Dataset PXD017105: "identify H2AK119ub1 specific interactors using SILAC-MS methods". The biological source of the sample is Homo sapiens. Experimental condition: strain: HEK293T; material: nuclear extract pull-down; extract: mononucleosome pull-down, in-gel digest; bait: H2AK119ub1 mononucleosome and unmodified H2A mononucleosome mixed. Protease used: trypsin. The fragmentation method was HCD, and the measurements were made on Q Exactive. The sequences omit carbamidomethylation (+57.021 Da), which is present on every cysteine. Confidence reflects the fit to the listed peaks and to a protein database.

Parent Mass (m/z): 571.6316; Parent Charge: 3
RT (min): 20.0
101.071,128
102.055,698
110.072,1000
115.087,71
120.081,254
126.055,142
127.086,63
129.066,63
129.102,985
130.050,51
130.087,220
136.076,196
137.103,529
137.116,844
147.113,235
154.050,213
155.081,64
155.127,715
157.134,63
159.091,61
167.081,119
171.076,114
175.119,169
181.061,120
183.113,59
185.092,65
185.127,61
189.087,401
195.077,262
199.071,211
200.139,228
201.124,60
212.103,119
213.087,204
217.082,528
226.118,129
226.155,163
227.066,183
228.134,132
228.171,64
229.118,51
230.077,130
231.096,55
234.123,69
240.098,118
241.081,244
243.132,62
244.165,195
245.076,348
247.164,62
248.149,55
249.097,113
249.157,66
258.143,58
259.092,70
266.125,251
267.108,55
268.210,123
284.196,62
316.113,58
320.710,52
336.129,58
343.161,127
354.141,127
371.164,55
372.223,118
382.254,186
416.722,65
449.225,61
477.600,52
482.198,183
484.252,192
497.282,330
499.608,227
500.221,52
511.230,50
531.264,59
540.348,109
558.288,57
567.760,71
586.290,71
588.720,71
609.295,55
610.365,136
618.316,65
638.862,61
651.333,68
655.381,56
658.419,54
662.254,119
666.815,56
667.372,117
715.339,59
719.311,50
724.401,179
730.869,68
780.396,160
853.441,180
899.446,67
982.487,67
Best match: SEHQK(+8)LEENIDNIK(+8)
Assignment confidence: 0.99
Molecular formula: C59[13C]12H117N17[15N]4O27
Precursor mass error: +1.0 ppm
Source protein: DNA repair protein RAD50 (RAD50, Q92878)
Protein positions: 1055-1068
Order not fixed by the main ion series: S1-E2, K5-L6
Marked peaks:
110.072  immonium H
137.116  y1-H2O
155.127  y1
102.055  immonium E
217.082  b2
189.087  a2
497.282  y4
499.608  y12+++
199.071  b2-H2O
382.254  y3
482.198  b4
853.441  y7
724.401  y6
610.365  y5
101.071  immonium Q
343.161  internal NID
354.141  b3
268.210  y2
982.487  y8
336.129  b3-H2O